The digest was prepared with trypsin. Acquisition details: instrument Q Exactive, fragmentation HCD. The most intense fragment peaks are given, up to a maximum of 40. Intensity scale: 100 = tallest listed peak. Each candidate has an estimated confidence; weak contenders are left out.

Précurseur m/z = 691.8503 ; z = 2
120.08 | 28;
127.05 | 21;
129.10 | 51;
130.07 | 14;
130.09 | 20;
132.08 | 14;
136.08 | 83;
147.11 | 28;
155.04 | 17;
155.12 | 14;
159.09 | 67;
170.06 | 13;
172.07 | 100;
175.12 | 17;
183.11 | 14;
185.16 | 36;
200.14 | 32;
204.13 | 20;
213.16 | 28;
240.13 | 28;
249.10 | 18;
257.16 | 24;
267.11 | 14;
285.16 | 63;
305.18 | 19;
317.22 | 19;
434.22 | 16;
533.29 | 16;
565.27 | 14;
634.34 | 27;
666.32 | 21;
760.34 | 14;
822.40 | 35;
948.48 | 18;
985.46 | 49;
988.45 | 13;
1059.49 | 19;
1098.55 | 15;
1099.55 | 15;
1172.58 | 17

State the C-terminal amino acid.
Lysine, symbol K.

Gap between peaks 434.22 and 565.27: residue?
Here the gap is 131.05, a match for methionine (M) with its residue mass of 131.04.

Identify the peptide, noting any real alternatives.
GNIIYGVTMESAK
Assignment confidence: firm, 99%

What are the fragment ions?
129.10 y1-H2O
130.09 y1-NH3
136.08 imm Y
147.11 y1
155.04 b2-NH3
172.07 b2
200.14 y2-H2O
257.16 a3
285.16 b3
305.18 y3
434.22 y4
565.27 y5
666.32 y6
822.40 y8
985.46 y9
1098.55 y10
1099.55 y10 iso1

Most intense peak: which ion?
m/z 172.07 represents b2, namely the first 2 residues (GN), charge 1+.

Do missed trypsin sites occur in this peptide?
Missed cleavages: none.